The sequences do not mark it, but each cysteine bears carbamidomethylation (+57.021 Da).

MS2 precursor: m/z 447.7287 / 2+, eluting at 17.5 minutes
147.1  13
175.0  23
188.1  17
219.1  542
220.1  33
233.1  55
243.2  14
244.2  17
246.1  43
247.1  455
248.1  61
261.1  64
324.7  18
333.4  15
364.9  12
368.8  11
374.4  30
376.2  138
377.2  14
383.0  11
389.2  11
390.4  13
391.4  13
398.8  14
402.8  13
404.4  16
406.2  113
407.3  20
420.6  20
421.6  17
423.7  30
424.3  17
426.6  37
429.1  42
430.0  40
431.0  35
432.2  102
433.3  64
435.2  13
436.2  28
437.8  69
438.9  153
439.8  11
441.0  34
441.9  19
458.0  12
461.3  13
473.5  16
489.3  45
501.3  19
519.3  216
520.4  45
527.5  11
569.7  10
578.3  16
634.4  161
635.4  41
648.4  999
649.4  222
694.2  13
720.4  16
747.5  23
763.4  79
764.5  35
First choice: FVELCAR
Conf.: very high, 99%
Modified residues: only the fixed ones | Molecular formula: C39H63N11O11S | Theoretical neutral mass: 893.4429 Da | Precursor mass error: -0.1 ppm | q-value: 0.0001 | Protein: Uncharacterized protein (Tb06.4M18.830, Q584R8) | Observed mass: 893.443 Da
Fragment assignments: 175.0 y1, 219.1 a2, 246.1 y2, 247.1 b2, 376.2 b3, 377.2 b3 isotope, 406.2 y3, 407.3 y3 isotope, 438.9 p-H2O++, 489.3 b4, 519.3 y4, 520.4 y4 isotope, 648.4 y5, 649.4 b5, 747.5 y6

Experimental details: This one is from Trypanosoma brucei brucei TREU927. Reduction (TCEP), alkylation (iodoacetamide), Lys-C and trypsin digestion, Sep-Pak tC18 cleanup; LC-MS/MS on LTQ Orbitrap Elite, 120,000 resolution MS1, ion trap fragmentation. Conditions of this sample: strain: TREU927; material: affinity-purified mitoribosomal small subunit assembly intermediate. The sample was digested using trypsin. The instrument used was LTQ Orbitrap Elite. Fragments were measured at unit resolution, so match them within 0.5 m/z.